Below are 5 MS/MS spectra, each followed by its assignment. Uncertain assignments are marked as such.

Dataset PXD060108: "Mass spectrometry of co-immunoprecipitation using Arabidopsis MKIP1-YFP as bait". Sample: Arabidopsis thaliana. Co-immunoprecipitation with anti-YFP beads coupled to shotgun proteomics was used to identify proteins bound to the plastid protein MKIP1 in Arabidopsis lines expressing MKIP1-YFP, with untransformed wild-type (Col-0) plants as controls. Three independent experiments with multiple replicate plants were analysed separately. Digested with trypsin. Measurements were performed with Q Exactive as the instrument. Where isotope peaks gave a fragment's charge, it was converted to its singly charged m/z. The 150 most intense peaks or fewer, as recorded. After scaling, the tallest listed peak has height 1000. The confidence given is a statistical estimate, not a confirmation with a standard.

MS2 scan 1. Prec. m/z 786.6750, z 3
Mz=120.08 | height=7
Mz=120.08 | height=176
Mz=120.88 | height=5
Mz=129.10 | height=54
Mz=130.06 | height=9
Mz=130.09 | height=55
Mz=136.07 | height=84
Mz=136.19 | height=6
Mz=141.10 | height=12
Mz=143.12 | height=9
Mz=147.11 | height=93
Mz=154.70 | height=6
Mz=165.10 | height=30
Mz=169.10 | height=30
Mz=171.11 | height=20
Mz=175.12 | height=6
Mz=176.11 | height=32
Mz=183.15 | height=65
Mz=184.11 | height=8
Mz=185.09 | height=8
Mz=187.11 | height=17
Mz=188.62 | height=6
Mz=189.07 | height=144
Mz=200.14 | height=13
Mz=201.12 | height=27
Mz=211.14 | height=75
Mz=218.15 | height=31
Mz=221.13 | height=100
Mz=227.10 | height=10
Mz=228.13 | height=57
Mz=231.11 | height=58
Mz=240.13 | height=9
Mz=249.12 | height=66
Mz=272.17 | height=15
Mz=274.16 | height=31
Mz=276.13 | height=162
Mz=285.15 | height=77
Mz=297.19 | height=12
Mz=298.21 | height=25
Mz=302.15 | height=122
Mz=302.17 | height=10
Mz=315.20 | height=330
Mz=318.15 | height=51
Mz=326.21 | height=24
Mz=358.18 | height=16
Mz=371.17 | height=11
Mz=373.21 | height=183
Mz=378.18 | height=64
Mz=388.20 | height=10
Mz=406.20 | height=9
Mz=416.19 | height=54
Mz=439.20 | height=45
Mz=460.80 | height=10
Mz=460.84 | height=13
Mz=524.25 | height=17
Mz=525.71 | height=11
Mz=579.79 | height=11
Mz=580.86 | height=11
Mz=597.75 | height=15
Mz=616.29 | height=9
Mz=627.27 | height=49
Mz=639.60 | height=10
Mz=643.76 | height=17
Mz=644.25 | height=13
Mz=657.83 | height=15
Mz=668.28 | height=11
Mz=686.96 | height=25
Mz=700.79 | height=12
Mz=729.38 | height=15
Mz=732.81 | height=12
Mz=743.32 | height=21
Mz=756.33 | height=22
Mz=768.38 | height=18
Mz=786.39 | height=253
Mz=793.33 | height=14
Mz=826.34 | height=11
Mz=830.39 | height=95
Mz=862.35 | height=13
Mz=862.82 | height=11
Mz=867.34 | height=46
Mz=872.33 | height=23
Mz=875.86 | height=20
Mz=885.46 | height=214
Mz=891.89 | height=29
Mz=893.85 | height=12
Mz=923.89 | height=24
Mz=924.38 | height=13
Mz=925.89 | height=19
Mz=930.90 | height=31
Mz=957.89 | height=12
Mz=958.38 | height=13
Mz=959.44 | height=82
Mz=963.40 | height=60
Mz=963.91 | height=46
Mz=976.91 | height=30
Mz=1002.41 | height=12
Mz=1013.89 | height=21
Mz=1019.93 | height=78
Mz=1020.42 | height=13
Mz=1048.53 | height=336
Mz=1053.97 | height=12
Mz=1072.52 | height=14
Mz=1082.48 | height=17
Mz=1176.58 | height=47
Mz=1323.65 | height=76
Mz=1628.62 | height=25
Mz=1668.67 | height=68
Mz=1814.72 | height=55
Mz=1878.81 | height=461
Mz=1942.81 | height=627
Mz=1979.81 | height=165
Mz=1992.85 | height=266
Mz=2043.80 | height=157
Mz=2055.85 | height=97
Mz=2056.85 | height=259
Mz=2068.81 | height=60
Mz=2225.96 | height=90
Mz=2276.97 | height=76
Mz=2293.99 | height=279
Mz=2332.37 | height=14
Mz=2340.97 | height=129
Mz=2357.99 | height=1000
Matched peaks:
y1 +K: 147.11
y2 +A: 218.15
y3 +P: 315.20
y9: 830.39
y10 +E: 959.44
y11 +L: 1072.52
y16^2+: 793.33
y19 +PIM(ox): 1942.81
y20 +N: 2056.85
b2 +MG: 189.07
b3 +I: 302.15
b4 +N: 416.19
b20: 2043.80
y1-H2O: 129.10
y1-NH3: 130.09
y2-H2O: 200.14
y2-NH3: 201.12
y3-H2O: 297.19
y17-CH4SO: 1668.67
y19-CH4SO: 1878.81
y20-CH4SO: 1992.85
y20-H2O^2+: 1019.93
y20-NH3^2+: 1020.42
b20-CH4SO: 1979.81
a3: 274.16
a4: 388.20
p: 2357.99
GIN internal: 285.15
PIM(ox) internal: 358.18
What it could be:
  MGINPIM(ox)MSAGELESGNAGEPAK, carrying a calcium ion in place of two protons (+37.947 Da) at an undetermined site (prob. 0.30)
  MGINPIMM(ox)SAGELESGNAGEPAK plus a calcium ion in place of two protons (+37.947 Da), site not determined (prob. 0.05)
Too few site-determining ions to place the modification firmly.
Measured neutral mass: 2357.003 Da

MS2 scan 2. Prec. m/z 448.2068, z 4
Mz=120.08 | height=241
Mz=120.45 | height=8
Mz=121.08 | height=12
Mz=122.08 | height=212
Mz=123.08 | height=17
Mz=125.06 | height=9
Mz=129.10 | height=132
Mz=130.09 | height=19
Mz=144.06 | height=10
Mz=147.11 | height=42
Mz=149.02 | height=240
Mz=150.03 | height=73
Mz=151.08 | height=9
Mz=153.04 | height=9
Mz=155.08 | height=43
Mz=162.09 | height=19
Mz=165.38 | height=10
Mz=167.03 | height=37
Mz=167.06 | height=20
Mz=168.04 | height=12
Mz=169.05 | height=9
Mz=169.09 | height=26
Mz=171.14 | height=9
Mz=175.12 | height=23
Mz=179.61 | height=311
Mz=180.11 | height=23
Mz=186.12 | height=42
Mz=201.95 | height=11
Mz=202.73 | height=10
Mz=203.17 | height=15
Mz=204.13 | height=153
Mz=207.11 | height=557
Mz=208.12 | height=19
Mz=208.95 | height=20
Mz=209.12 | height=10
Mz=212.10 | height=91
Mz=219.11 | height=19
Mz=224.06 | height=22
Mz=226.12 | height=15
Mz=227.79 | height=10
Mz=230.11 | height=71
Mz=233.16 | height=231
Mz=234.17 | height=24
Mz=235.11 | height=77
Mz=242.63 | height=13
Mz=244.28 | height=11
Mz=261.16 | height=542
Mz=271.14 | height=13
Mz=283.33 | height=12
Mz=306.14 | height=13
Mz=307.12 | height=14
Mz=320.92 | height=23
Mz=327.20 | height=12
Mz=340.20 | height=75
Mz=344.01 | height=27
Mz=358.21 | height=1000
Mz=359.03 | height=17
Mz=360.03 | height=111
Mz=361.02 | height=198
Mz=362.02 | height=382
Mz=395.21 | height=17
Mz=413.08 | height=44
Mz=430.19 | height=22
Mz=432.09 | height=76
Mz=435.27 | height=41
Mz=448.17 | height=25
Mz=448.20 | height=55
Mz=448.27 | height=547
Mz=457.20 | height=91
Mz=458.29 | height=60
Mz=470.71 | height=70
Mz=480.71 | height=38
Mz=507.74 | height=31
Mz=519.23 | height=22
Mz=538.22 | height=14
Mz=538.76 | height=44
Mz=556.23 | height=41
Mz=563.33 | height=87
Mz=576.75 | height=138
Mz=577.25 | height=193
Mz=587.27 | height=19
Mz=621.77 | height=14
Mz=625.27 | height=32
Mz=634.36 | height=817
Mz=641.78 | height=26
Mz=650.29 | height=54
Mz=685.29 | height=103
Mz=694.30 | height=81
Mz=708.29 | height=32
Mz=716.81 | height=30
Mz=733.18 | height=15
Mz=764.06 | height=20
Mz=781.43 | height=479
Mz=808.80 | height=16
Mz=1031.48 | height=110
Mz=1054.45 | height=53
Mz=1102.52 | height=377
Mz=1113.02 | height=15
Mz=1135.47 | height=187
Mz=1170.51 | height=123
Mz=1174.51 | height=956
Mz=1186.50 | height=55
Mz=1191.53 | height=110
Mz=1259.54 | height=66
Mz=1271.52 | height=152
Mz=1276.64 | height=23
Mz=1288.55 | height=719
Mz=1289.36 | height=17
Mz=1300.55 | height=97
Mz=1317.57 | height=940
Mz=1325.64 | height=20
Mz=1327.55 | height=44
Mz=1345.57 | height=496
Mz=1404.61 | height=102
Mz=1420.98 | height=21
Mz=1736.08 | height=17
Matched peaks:
y1 +K: 147.11
y2 +G: 204.13
y3 +G: 261.16
y4 +P: 358.21
y4^2+: 179.61
b2 +SF: 235.11
b3 +A: 306.14
b11: 1174.51
b12 +N: 1288.55
b13 +G: 1345.57
y1-H2O: 129.10
y1-NH3: 130.09
y2-H2O: 186.12
y4-H2O: 340.20
y6-H2O^2+: 242.63
b12-NH3: 1271.52
b13-H2O: 1327.55
a2: 207.11
a13: 1317.57
PG internal: 155.08
PGG internal: 212.10
FA internal: 219.11
immonium F: 120.08
immonium F isotope: 121.08
y4^2+ isotope: 180.11
a2 isotope: 208.12
What it could be:
  SFAEILFGGVDNGSPGGK, carrying a calcium ion in place of two protons (+37.947 Da) at an undetermined site (prob. 0.90)
Measured neutral mass: 1788.798 Da

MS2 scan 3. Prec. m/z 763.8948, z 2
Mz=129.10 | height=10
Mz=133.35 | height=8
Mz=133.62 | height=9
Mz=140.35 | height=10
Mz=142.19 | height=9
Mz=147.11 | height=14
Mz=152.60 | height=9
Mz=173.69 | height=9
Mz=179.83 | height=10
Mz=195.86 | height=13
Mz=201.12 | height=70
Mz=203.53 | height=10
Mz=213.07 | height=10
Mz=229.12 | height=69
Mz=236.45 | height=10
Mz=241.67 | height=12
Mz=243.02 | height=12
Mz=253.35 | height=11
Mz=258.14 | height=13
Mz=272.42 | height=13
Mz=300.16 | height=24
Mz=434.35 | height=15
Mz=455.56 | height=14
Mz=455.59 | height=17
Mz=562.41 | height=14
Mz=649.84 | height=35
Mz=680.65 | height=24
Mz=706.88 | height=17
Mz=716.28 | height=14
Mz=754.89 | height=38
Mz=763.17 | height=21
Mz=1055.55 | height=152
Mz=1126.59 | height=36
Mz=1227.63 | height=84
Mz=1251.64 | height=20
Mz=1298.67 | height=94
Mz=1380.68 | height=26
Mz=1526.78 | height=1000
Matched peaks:
y1 +K: 147.11
y9: 1055.55
y10 +A: 1126.59
y11 +T: 1227.63
y12 +A: 1298.67
y12^2+: 649.84
b2 +DL: 229.12
b3 +A: 300.16
b13: 1380.68
y1-H2O: 129.10
a2: 201.12
p-H2O^2+: 754.89
p: 1526.78
What it could be:
  DLATAFLNVLGNEK and a sodium ion in place of a proton (+21.982 Da), position not fixed by the fragments (prob. 0.40)
Measured neutral mass: 1525.775 Da

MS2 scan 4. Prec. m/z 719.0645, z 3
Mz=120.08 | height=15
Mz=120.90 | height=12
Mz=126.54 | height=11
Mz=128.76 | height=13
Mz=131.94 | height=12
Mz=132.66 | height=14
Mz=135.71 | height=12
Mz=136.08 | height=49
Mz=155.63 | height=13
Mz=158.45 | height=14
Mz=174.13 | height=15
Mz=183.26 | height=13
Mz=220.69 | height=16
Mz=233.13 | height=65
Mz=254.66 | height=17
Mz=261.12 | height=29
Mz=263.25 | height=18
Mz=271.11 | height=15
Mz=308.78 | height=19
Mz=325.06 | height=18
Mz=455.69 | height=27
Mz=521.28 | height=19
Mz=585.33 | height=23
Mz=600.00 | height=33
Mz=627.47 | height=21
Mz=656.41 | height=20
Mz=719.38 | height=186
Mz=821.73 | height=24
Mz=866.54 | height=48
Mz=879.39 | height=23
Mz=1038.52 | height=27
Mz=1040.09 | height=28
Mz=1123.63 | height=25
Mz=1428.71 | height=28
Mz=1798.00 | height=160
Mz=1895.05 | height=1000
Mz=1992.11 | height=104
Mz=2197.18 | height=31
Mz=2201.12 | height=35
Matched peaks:
y6: 656.41
y8 +PL: 866.54
y16: 1798.00
y16^3+: 600.00
y17 +P: 1895.05
y18 +P: 1992.11
b2 +YP: 261.12
a2: 233.13
immonium Y: 136.08
What it could be:
  YPPPTELLDLQPLPVTALR with a sodium ion in place of a proton (+21.982 Da) (unlocalised) (prob. 0.40)
Measured neutral mass: 2154.172 Da

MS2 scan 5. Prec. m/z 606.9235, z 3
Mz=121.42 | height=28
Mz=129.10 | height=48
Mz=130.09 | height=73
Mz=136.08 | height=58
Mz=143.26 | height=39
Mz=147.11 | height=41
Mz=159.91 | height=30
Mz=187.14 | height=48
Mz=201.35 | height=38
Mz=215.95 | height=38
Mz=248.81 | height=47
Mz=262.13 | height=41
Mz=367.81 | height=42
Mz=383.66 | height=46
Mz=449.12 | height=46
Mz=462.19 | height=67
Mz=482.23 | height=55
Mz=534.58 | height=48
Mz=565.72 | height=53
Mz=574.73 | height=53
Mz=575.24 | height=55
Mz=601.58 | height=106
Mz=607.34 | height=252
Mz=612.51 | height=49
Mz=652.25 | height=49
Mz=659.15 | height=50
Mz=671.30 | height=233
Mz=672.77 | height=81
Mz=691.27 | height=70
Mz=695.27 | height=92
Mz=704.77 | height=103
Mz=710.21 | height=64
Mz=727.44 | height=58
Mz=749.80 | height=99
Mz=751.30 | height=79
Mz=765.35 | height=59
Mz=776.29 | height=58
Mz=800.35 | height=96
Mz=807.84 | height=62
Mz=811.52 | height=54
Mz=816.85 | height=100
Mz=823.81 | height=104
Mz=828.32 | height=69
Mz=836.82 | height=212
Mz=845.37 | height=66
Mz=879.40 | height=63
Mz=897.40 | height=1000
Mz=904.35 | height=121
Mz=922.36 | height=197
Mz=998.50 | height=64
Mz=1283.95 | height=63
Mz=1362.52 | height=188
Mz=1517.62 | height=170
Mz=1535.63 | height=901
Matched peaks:
y1 +K: 147.11
y5: 671.30
y6 +E: 800.35
y7 +P: 897.40
y12: 1535.63
y13^2+ +P: 816.85
y14^2+ +G: 845.37
b8: 922.36
y1-H2O: 129.10
y1-NH3: 130.09
y12-H2O: 1517.62
y13-H2O^2+: 807.84
b7-H2O: 776.29
b8-H2O: 904.35
b12-H2O: 1362.52
immonium Y: 136.08
What it could be:
  EGPPVFEQPEMTYEK, carrying a calcium ion in place of two protons (+37.947 Da) at an undetermined site (prob. 0.90)
Measured neutral mass: 1817.749 Da